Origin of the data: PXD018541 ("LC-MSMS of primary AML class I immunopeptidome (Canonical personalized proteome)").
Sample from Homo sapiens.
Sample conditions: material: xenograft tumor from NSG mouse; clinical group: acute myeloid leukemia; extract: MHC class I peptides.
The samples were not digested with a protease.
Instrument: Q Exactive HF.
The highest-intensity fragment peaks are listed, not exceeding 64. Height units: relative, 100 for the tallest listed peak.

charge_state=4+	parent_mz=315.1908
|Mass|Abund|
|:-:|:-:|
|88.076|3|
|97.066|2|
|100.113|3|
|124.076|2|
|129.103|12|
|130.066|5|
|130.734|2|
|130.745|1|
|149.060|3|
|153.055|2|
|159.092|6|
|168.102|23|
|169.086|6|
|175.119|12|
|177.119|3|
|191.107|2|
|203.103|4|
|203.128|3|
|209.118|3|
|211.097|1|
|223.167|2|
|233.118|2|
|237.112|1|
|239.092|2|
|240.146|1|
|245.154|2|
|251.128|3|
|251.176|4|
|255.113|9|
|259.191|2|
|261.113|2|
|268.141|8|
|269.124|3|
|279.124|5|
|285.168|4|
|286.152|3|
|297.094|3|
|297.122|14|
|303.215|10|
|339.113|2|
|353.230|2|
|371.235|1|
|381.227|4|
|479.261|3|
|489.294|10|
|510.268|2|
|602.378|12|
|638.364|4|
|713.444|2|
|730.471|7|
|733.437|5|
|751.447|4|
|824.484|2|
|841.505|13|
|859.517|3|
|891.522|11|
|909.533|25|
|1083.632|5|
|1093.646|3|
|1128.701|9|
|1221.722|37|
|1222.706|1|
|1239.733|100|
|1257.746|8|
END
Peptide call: ERIEKLWKR
Confidence: confident
Modifications: none; Elemental formula: C57H96N18O14; Theoretical neutral mass: 1256.7353 Da; Precursor mass error: -1.0 ppm; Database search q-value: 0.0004; Source protein: Protein ELYS (AHCTF1, Q8WYP5); Organism: Homo sapiens
Peak annotations:
y1 175.119
y2 303.215
y3 489.294
y3++ 245.154
y4 602.378
y5 730.471
y6 859.517
y8 1128.701
b2 286.152
b8 1083.632
y5-NH3 713.444
y6-H2O 841.505
b2-H2O 268.141
b2-NH3 269.124
b3-H2O 381.227
b4-H2O 510.268
b5-H2O 638.364
b6-H2O 751.447
parent 1257.746
imm W 159.092